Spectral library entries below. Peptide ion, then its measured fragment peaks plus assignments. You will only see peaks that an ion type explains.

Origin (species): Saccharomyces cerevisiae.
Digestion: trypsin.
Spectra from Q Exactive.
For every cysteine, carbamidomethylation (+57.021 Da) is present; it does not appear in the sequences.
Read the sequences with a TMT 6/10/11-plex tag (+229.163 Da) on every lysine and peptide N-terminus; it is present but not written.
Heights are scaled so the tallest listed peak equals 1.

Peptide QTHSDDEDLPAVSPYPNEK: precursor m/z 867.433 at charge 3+
110.072|0.135(imm H) 136.076|0.158(imm Y) 141.103|0.081(int. PA-28) 169.097|0.207(int. PA) 183.150|0.071(int. LP-28) 185.093|0.079(int. SP)
211.145|0.073(int. LP) 230.171|0.557(tag ion) 245.077|0.058(int. DE) 298.672|0.051(b3(2+)) 342.188|0.072(b4(2+)) 358.230|0.050(b1)
358.711|0.113(y4(2+)) 376.277|0.327(y1) 399.702|0.108(b5(2+)) 457.216|0.150(b6(2+)) 459.277|0.089(b2) 505.320|0.104(y2)
521.737|0.108(b7(2+)) 570.246|0.140(b8-18(2+)) 579.250|1.000(b8(2+)) 596.337|0.133(b3) 619.363|0.102(y3) 626.790|0.061(b9-18(2+))
635.792|0.187(b9(2+)) 684.321|0.105(b10(2+)) 716.415|0.733(y4) 798.397|0.061(b5) 879.479|0.074(y5) 976.529|0.245(y6)
1063.567|0.116(y7) 1157.495|0.391(b8) 1242.587|0.055(a9) 1270.578|0.200(b9) 1330.728|0.052(y10)
Chance of being right: 0.99